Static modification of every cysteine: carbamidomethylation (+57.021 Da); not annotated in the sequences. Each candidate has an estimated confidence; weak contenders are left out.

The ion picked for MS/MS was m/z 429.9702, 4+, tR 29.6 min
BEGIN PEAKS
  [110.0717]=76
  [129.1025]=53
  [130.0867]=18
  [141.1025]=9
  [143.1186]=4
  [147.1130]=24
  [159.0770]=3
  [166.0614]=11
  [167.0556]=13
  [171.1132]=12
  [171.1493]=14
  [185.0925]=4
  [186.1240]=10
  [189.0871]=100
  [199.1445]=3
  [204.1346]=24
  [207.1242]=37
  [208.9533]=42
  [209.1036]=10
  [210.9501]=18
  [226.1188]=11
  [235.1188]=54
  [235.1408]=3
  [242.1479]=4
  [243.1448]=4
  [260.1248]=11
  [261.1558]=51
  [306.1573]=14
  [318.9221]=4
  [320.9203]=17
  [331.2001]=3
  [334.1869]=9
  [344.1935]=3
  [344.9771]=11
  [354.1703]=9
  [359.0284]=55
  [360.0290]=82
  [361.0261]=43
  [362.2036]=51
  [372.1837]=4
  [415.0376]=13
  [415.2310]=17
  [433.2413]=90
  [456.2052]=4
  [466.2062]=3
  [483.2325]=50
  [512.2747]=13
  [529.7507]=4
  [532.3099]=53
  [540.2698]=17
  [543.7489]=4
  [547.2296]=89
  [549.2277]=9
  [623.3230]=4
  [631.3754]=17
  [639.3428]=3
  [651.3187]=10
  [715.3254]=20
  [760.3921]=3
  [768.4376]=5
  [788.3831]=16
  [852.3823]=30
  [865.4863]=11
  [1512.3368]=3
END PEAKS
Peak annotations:
immonium H: 110.0717
y1-H2O: 129.1025
y1-NH3: 130.0867
int(VA-CO): 143.1186
y1: 147.1130
int(TG): 159.0770
int(VA): 171.1132
int(VV-CO): 171.1493
y2-H2O: 186.1240
int(VV): 199.1445
y2: 204.1346
int(HP-CO): 207.1242
int(AH): 209.1036
int(HP): 235.1188
y3-H2O: 243.1448
y3: 261.1558
int(PAH): 306.1573
int(PHV): 334.1869
y4-H2O: 344.1935
y4: 362.2036
y5-H2O: 415.2310
y5: 433.2413
b4-CH4SO: 483.2325
y6: 532.3099
int(PAHPH): 540.2698
b9^2: 543.7489
b4: 547.2296
y7: 631.3754
b6-CH4SO: 651.3187
b6: 715.3254
y8: 768.4376
b7-CH4SO: 788.3831
b7: 852.3823
y9: 865.4863
Candidate: M[Oxidation]RQDPAHPHVVATGGK
Probability correct: 99%
Elemental formula: C72H117N25O22S
Precursor error: -0.5 ppm
Explained intensity: 64%

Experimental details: The material is from Homo sapiens. Recorded for this sample: strain: HEK293T; material: cells; method: Q Exactive, data-dependent MS/MS. Proteolysis: trypsin. The data were collected using HCD fragmentation.